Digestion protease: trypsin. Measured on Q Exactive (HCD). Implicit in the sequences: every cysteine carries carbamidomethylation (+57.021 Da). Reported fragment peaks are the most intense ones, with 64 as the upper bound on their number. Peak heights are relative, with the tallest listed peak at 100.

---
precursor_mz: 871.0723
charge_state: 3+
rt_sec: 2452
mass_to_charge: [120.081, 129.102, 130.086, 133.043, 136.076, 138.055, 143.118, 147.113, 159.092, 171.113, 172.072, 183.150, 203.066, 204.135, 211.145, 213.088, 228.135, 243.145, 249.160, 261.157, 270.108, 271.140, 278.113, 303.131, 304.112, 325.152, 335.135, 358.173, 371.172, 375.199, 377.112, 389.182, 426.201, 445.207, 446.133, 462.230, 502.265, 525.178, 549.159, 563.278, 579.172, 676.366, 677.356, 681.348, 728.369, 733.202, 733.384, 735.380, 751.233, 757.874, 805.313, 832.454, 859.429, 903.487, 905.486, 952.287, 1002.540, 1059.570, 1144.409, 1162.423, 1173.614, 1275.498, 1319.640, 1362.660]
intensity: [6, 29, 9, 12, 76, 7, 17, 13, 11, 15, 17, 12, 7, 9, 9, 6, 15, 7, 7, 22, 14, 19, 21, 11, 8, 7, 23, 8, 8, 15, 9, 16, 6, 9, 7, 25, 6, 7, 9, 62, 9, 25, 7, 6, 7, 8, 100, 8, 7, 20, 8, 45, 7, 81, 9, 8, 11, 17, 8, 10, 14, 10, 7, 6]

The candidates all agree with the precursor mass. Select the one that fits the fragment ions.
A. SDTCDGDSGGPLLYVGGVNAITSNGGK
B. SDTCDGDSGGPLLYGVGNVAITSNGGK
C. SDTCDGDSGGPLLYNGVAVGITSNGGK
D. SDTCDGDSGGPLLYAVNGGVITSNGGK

C, which is SDTCDGDSGGPLLYNGVAVGITSNGGK. b and y ions with a match: 15 for A, 15 for B, 20 for C and 17 for D.

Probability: 99%
Assignments: y1-H2O 129.102, y1-NH3 130.086, Imm-C(cam) 133.043, Imm-Y 136.076, internal VA-CO 143.118, y1 147.113, internal VA 171.113, internal NG 172.072, internal PL-CO 183.150, b2 203.066, y2 204.135, internal PL 211.145, internal GVA 228.135, y3-H2O 243.145, y3 261.157, internal NGV 271.140, internal YN 278.113, internal TSN 303.131, b3 304.112, internal YNG 335.135, y4-NH3 358.173, y4 375.199, internal DTC 377.112, y5-NH3 445.207, b4-H2O 446.133, y5 462.230, y6 563.278, b5 579.172, y7 676.366, b7-H2O 733.202, y8 733.384, b7 751.233, y9 832.454, y10 903.487, b10 952.287, y11 1002.540, y12 1059.570, b12-H2O 1144.409, b12 1162.423, y13 1173.614, b13 1275.498, y14-NH3 1319.640